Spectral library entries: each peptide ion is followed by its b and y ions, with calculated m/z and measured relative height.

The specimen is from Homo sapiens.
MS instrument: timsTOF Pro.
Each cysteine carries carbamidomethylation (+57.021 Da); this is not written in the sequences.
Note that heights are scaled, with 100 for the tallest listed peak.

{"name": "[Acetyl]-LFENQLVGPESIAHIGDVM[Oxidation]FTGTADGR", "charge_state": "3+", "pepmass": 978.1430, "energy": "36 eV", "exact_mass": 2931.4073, "data": [[303.1703,35,"b2"],[418.2045,28,"y4"],[432.2129,58,"b3"],[486.2162,50,"y9^2"],[546.2559,19,"b4"],[576.2736,29,"y6"],[674.3144,100,"b5"],[677.3213,43,"y7"],[678.3167,28,"y13^2"],[782.3646,61,"y15^2"],[787.3985,80,"b6"],[789.4016,16,"b14^2"],[838.9067,25,"y16^2"],[874.4543,15,"b16^2"],[882.4227,31,"y17^2"],[886.4669,83,"b7"],[943.4883,24,"b8"],[971.4251,57,"y9"],[981.5020,41,"b18^2"],[995.4704,27,"y19^2"],[1023.9811,97,"y20^2"],[1073.5153,40,"y21^2"],[1130.0574,35,"y22^2"],[1169.5837,26,"b10"],[1179.0778,33,"b21^2"],[1194.0867,54,"y23^2"],[1251.1082,56,"y24^2"],[1293.6309,16,"b24^2"],[1315.6294,69,"y25^2"]]}

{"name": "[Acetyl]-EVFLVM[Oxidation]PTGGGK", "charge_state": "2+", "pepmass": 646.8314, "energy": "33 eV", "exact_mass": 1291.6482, "data": [[271.1288,94,"b2"],[318.1772,100,"y4"],[418.1973,61,"b3"],[516.2776,78,"y6"],[531.2813,12,"b4"],[630.3497,90,"b5"],[663.3130,56,"y7"],[762.3815,72,"y8"],[875.4655,59,"y9"],[1022.5339,45,"y10"]]}

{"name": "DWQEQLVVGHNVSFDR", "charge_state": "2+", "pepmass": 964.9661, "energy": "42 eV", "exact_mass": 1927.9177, "data": [[290.1459,81,"y2"],[302.1135,47,"b2"],[430.1721,66,"b3"],[437.2143,57,"y3"],[524.2463,100,"y4"],[559.2147,88,"b4"],[623.3148,90,"y5"],[687.2733,82,"b5"],[737.3577,42,"y6"],[800.3574,71,"b6"],[874.4166,53,"y7"],[899.4258,61,"b7"],[931.4380,61,"y8"],[998.4942,23,"b8"],[1030.5065,75,"y9"],[1129.5748,73,"y10"],[1242.6589,64,"y11"],[1370.7175,27,"y12"],[1405.6859,24,"b12"]]}

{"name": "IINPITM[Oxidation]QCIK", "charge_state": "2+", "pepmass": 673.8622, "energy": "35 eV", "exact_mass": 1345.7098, "data": [[227.1754,35,"b2"],[341.2183,52,"b3"],[420.2275,100,"y3"],[548.2861,54,"y4"],[695.3215,22,"y5"],[796.3692,62,"y6"],[909.4532,44,"y7"],[1006.5060,22,"y8"],[1120.5490,21,"y9"]]}

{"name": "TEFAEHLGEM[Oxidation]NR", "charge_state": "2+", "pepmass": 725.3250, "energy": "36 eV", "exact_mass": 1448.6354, "data": [[231.0975,36,"b2"],[289.1619,32,"y2"],[378.1660,56,"b3"],[436.1973,43,"y3"],[449.2031,55,"b4"],[565.2399,32,"y4"],[578.2457,21,"b5"],[622.2614,100,"y5"],[715.3046,30,"b6"],[735.3454,95,"y6"],[828.3887,57,"b7"],[872.4043,64,"y7"],[885.4101,35,"b8"],[1001.4469,35,"y8"],[1014.4527,7,"b9"],[1072.4840,10,"y9"],[1219.5525,39,"y10"]]}

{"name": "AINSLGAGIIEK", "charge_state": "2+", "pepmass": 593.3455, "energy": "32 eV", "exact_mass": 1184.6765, "data": [[276.1554,26,"y2"],[299.1714,24,"b3"],[386.2034,23,"b4"],[389.2395,43,"y3"],[499.2875,20,"b5"],[502.3235,5,"y4"],[556.3090,28,"b6"],[559.3450,43,"y5"],[627.3461,17,"b7"],[630.3821,38,"y6"],[684.3675,5,"b8"],[687.4036,100,"y7"],[797.4516,22,"b9"],[800.4876,26,"y8"],[887.5197,18,"y9"],[1001.5626,47,"y10"],[1114.6466,10,"y11"]]}

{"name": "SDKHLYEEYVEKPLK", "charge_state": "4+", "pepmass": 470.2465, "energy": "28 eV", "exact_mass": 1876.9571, "data": [[260.1969,98,"y2"],[357.2496,87,"y3"],[468.2201,35,"b4"],[485.3446,98,"y4"],[501.7300,66,"b8^2"],[581.3042,67,"b5"],[583.2617,100,"b9^2"],[614.3872,58,"y5"],[649.3373,69,"y10^2"],[713.4556,58,"y6"],[744.3675,99,"b6"],[873.4101,75,"b7"],[1002.4527,69,"b8"],[1165.5160,45,"b9"]]}